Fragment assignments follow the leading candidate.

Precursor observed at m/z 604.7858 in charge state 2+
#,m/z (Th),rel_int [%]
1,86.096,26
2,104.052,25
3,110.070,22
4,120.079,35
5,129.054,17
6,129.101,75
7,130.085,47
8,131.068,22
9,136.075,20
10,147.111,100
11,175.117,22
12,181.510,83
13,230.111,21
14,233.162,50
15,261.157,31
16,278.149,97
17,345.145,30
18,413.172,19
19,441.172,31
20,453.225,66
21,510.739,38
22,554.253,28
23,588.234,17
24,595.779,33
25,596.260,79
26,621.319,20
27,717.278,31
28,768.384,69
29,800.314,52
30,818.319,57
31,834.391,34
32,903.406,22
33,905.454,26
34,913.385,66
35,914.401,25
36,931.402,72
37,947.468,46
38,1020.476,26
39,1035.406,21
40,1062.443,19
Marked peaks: y1 +K = 147.111, y2 +M = 278.149, y5 +ETI = 621.319, y6 +F = 768.384, y7++ +H = 453.225, y8 +D = 1020.476, y8++ = 510.739, y9++ +S = 554.253, b4 = 441.172, b5 +F = 588.234, b6 +E = 717.278, b7 +T = 818.319, b8 +I = 931.402, b9 +M = 1062.443, y1-H2O = 129.101, y1-NH3 = 130.085, b7-H2O = 800.314, b8-H2O = 913.385, a4 = 413.172, a8 = 903.406, p-NH3++ = 596.260, L/I immonium = 86.096, M immonium = 104.052, H immonium = 110.070, F immonium = 120.079
Leading candidate: TSDHFETIMK (0.99)
Mods: none; Chemical formula: C52H81N13O18S; Calculated monoisotopic mass: 1207.5543 Da; Precursor error: +2.3 ppm; Matched intensity: 70%; Bond coverage: 9 of 9; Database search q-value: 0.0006; Source protein: Bifunctional glutamate/proline--tRNA ligase (EPRS1, P07814); Protein's organism: Homo sapiens; Cleavage: one end was not made by the enzyme

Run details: The sample under study is from Homo sapiens. The study asks which post-translational modifications leucyl-tRNA synthetase (LARS) acquires when cells are stimulated with amino acids, linked to its lysosomal, mTORC1-activating role. FLAG-tagged LARS expressed in HEK293T cells was affinity-purified after 24 h amino acid starvation or after 1 h amino acid restimulation, and the LARS gel band was analysed for phosphorylation. The sample: strain: HEK293T; material: cells; genotype: overexpression of FLAG-tagged LARS; extract: anti-FLAG affinity purification, in-gel digest of LARS band. The digestion used trypsin. Which instrument? Orbitrap Eclipse.